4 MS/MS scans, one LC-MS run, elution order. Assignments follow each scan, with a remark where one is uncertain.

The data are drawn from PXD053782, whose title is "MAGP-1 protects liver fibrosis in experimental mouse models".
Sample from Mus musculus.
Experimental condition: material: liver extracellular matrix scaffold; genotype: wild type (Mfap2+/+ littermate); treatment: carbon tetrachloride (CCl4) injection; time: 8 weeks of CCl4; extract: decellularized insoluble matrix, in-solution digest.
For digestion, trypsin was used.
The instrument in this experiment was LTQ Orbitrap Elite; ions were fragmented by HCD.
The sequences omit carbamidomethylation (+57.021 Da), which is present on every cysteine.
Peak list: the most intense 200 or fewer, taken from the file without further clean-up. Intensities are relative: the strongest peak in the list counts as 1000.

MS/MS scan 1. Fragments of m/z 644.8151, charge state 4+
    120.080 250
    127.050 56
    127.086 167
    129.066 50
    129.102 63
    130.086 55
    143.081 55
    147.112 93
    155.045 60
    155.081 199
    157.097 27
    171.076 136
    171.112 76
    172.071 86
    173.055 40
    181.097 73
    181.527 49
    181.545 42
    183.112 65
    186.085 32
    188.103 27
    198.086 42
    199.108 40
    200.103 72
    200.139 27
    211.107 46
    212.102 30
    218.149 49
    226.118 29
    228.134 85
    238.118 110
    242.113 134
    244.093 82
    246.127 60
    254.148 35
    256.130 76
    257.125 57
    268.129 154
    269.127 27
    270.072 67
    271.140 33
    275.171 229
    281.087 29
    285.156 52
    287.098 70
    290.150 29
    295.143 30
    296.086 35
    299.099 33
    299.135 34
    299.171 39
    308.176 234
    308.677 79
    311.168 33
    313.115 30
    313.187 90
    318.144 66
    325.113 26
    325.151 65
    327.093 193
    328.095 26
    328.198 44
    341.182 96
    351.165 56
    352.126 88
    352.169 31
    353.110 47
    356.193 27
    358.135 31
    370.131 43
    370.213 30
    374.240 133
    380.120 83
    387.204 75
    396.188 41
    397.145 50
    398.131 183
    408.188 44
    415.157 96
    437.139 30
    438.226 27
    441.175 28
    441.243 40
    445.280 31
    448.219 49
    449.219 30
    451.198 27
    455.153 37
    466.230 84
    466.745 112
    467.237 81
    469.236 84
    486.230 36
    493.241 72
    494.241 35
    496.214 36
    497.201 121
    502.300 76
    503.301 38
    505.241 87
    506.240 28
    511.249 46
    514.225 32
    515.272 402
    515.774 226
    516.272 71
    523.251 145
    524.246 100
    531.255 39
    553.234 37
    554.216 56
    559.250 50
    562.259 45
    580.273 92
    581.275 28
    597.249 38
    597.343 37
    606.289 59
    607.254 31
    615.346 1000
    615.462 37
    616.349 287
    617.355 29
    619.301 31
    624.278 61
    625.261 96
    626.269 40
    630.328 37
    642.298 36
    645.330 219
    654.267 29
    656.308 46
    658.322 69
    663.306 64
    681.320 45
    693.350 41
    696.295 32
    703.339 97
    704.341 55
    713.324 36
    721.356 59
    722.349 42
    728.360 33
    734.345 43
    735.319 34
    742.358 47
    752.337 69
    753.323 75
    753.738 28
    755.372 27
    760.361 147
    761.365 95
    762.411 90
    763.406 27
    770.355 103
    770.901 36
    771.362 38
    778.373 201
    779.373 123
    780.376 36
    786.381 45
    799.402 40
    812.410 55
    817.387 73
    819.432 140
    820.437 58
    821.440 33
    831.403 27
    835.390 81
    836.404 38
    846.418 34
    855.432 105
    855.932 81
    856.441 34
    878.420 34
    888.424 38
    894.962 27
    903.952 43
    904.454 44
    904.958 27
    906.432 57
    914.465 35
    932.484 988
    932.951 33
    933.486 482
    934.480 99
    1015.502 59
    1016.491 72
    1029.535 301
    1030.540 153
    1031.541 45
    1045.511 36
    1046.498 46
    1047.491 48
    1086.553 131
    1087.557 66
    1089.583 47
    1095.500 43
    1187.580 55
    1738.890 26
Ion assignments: y7 (615.346); y10 (932.484); y10 isotope (933.486); y11++ (515.272); y11 (1029.535); y7 isotope (616.349); immonium F (120.080); y7++ (308.176); y3 (275.171); y11++ isotope (515.774); internal-GP (155.081); b4-NH3 (327.093); b5-NH3 (398.131); internal-GP-CO (127.086); internal-GPP(ox) (268.129); y11 isotope (1030.540); internal-PP(ox)GPTG (523.251); y9 (819.432); internal-P(ox)G (171.076); internal-P(ox)GA (242.113); y4 (374.240); y12 (1086.553); b6-NH3 (497.201); y10++ (466.745); internal-GPT-H2O (238.118); y19++ (855.432); b5 (415.157); b8-NH3 (625.261); internal-P(ox)GAV (341.182); y1 (147.112); y8 (762.411); b2 (172.071); internal-GAV (228.134); internal-PP(ox)GPT (466.230); internal-DGA (244.093); y19++ isotope (855.932); y7++ isotope (308.677); internal-GPT (256.130); y6 (502.300); internal-AV (171.112); internal-PT-H2O (181.097); internal-GAA (200.103); y11++ 2nd isotope (516.272); b3 (287.098); b10-H2O (752.337); b3-NH3 (270.072); internal-P(ox)GF (318.144); y12 isotope (1087.557); internal-PP(ox)-CO (183.112); internal-GPP(ox)G (325.151); y1-H2O (129.102); b8-H2O (624.278); b2-NH3 (155.045); y9 isotope (820.437); internal-GAAG (257.125); b7-NH3 (554.216); internal-AA (143.081); y1-NH3 (130.086); internal-GAVG (285.156); b5-H2O (397.145); internal-GA (129.066); internal-P(ox)GFP(ox)GA (559.250); y2 (218.149); internal-PTGPTG (511.249); internal-PP(ox) (211.107); y11 2nd isotope (1031.541); y20++ isotope (904.454); y20++ (903.952); b8-NH3 isotope (626.269); internal-DG (173.055); internal-PT (199.108); internal-AVGA (299.171); y6 isotope (503.301); b7-H2O (553.234); a6 (486.230); b9 (713.324); b6-H2O (496.214); y19++ 2nd isotope (856.441); y19-H2O++ (846.418); y9 2nd isotope (821.440); b9-NH3 (696.295); b6 (514.225); y5 (445.280); internal-NDGA (358.135); y7 2nd isotope (617.355); internal-AGP (226.118); y2-H2O (200.139); y20++ 2nd isotope (904.958); internal-VG (157.097); b4-NH3 isotope (328.095)
Leading candidate: GNDGAVGAAGPP(ox)GPTGPTGPP(ox)GFP(ox)GAVGAK
Assignment confidence: low, 60%

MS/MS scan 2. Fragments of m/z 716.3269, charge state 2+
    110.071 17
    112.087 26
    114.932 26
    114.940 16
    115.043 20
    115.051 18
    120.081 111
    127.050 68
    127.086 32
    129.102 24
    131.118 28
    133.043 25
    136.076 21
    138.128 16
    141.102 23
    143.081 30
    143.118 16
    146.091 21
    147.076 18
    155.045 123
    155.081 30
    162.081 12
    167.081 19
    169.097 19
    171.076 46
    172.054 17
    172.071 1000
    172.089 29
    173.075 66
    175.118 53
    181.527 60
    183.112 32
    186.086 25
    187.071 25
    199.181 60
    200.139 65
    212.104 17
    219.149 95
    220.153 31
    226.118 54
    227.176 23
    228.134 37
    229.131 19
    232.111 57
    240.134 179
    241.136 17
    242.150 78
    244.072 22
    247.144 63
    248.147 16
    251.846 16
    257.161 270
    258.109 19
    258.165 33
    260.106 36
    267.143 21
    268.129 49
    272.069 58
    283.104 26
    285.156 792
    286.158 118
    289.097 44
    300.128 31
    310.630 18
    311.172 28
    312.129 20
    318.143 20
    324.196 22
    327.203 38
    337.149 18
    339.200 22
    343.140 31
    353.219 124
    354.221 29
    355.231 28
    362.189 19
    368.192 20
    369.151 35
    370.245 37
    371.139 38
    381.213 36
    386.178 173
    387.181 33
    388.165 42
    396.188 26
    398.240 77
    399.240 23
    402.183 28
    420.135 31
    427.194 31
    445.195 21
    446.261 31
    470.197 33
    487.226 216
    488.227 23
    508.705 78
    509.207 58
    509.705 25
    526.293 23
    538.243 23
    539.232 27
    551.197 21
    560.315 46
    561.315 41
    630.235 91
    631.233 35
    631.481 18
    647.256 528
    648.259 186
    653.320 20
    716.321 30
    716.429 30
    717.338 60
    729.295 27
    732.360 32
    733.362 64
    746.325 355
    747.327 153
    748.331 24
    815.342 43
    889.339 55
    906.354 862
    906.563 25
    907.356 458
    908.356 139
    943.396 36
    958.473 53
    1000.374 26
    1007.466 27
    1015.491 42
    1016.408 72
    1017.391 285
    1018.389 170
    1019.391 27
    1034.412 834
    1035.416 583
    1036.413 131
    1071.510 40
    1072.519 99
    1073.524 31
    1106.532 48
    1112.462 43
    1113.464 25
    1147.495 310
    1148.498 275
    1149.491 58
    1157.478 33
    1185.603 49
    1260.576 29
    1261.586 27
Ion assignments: b2 (172.071); y8 (906.354); y9 (1034.412); b3 (285.156); y9 isotope (1035.416); y6 (647.256); y8 isotope (907.356); y7 (746.325); y10 (1147.495); y9-NH3 (1017.391); y10 isotope (1148.498); a3 (257.161); y5 (487.226); y6 isotope (648.259); y4 (386.178); y9-NH3 isotope (1018.389); y7 isotope (747.327); y8 2nd isotope (908.356); y9 2nd isotope (1036.413); b2-NH3 (155.045); b3 isotope (286.158); y6-NH3 (630.235); internal-LQ (242.150); y9-H2O++ (508.705); b4 (398.240); y9-H2O (1016.408); b2 isotope (173.075); internal-NL-CO (200.139); internal-LL-CO (199.181); y9-H2O++ isotope (509.207); internal-CV-CO (232.111); y1 (175.118); b3-NH3 (268.129); internal-QC (289.097); internal-QCV (388.165); a4 (370.245); internal-NL (228.134); internal-CV (260.106); b4-NH3 (381.213); y6-NH3 isotope (631.233); y4-NH3 (369.151); a3 isotope (258.165); y5-NH3 (470.197); y4 isotope (387.181); internal-CVC (420.135); parent++ (716.321); y11 (1260.576); internal-LQC (402.183); internal-LLQ (355.231); y11 isotope (1261.586); y9-NH3 2nd isotope (1019.391); y7-NH3 (729.295); immonium R-NH3 (112.087); immonium C(cam) (133.043); y9-H2O++ 2nd isotope (509.705); y7 2nd isotope (748.331); y5 isotope (488.227); b5 (526.293); internal-LL (227.176); b4 isotope (399.240); b3-H2O (267.143); y3-NH3 (312.129)
Leading candidate: GNLLQCVCTGN(-nh3)GR
Assignment confidence: moderate, 70%

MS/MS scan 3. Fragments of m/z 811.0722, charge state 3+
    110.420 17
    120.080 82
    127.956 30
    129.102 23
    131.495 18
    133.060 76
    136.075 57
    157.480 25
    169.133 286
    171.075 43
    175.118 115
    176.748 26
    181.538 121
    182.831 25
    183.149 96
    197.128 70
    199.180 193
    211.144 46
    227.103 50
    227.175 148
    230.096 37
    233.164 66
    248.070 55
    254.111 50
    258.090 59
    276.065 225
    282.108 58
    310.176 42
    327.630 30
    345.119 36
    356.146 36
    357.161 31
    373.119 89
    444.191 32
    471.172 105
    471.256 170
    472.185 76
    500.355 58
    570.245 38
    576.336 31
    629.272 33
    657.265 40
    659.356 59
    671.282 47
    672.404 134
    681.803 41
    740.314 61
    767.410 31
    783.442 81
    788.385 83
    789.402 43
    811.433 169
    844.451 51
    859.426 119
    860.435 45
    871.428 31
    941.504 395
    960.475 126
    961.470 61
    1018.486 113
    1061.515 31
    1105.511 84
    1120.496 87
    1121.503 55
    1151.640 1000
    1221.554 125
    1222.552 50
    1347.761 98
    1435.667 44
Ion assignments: a2 (199.180); b2 (227.175); y8 (960.475); y10 (1221.554); y7 (859.426); y1 (175.118); y9 (1120.496); y6 (788.385); y8 isotope (961.470); y5 (659.356); y9 isotope (1121.503); y10 isotope (1222.552); y7 isotope (860.435); y12 (1435.667)
Leading candidate: IIISPEEN(deam)VTLTCTAENQLER
Assignment confidence: high, 90%

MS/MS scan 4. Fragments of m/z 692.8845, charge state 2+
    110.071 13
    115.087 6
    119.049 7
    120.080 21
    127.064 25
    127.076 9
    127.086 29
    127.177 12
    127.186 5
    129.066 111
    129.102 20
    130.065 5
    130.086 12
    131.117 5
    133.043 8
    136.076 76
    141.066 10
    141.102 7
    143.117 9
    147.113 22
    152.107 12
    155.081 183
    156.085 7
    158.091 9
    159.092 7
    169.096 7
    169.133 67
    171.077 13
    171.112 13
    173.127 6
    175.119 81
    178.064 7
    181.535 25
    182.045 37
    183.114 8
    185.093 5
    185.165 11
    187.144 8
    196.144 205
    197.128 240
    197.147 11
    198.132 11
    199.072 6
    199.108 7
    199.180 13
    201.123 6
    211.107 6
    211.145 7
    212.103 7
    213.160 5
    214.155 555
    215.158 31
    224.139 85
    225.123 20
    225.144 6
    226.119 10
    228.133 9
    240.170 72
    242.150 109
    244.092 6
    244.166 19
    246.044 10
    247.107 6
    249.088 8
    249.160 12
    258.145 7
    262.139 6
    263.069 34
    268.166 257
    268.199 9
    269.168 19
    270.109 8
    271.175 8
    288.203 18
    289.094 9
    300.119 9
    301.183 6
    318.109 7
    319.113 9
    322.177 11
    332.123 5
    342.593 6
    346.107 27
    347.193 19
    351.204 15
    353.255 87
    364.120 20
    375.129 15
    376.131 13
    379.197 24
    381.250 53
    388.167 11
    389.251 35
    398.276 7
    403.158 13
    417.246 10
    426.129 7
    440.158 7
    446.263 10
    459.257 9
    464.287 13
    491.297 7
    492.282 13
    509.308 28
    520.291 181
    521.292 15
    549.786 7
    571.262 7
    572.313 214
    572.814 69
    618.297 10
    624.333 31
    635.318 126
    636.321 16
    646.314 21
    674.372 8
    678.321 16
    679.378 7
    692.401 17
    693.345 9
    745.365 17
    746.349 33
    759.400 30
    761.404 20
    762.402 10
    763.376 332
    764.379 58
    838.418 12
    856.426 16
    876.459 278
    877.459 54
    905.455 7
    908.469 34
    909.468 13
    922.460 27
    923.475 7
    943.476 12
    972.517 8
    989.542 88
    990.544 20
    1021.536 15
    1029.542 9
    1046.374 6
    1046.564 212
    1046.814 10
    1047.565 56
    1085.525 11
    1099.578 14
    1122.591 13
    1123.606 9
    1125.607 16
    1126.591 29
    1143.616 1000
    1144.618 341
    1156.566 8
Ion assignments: y10 (1143.616); a2 (214.155); y10 isotope (1144.618); y6 (763.376); y7 (876.459); internal-IPG (268.166); y10++ (572.313); y9 (1046.564); internal-PG (155.081); y4 (520.291); y5 (635.318); b2 (242.150); y8 (989.542); b2-H2O (224.139); y1 (175.119); y10++ isotope (572.814); y6 isotope (764.379); y9 isotope (1047.565); y7 isotope (877.459); internal-IPGL (381.250); y3 (389.251); y6-NH3 (746.349); internal-PGLIQN(deam) (624.333); a2 isotope (215.158); internal-PG-CO (127.086); y10-NH3 (1126.591); b5 (509.308); b4-NH3 (379.197); b2-NH3 (225.123); y8 isotope (990.544); internal-IPG isotope (269.168); y2 (288.203); y6-H2O (745.365); y10-H2O (1125.607); y5 isotope (636.321); y4 isotope (521.292); internal-GL (171.112); b5-NH3 (492.282); b3-NH3 (322.177); y5-NH3 (618.297); y1-NH3 (158.091); internal-GL-CO (143.117); y9-NH3 (1029.542); y2-NH3 (271.175); y8-NH3 (972.517); b5-H2O (491.297); internal-IP (211.145); internal-PG isotope (156.085); b2-H2O isotope (225.144); internal-QN(deam) (244.092)
Leading candidate: QIPGLIQN(deam)MTIR
Assignment confidence: very high, 99%